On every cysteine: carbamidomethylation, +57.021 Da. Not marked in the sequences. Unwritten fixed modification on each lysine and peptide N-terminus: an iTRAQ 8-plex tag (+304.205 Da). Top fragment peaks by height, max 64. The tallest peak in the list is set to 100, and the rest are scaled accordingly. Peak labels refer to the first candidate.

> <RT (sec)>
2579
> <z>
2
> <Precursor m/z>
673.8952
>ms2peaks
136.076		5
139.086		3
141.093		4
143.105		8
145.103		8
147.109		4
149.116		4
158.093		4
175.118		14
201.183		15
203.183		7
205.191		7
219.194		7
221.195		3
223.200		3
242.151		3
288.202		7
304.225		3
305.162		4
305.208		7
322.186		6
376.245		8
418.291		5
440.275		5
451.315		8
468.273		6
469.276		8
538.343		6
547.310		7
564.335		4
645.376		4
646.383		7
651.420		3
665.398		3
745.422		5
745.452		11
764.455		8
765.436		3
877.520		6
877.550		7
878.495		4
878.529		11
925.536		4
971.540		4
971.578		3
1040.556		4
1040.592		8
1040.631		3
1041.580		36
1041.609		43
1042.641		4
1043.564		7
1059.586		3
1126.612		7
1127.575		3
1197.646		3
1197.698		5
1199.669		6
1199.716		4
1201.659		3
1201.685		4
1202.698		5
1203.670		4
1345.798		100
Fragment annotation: 175.12 y1 +R, 288.20 y2 +L, 971.54 y8, 376.25 b1 +A, 1059.59 b7, 158.09 y1-NH3, 1041.58 b7-H2O, 305.21 cleaved tag
Peptide: ALQALEELR
Confidence in the match: good
Modified residues: only the fixed ones | Calculated monoisotopic mass: 1345.7872 Da | Share of listed intensity explained: 16% | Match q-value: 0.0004 | Measured neutral mass: 1345.776 Da | Residues the ladder does not order: L2-E7

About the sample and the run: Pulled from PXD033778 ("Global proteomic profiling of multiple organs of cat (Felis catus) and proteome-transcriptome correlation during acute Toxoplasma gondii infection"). Sampled organism(s): Felis catus. Experimental condition: time: 7 days post-infection. The digest was prepared with trypsin. Note that the instrument was TripleTOF 5600.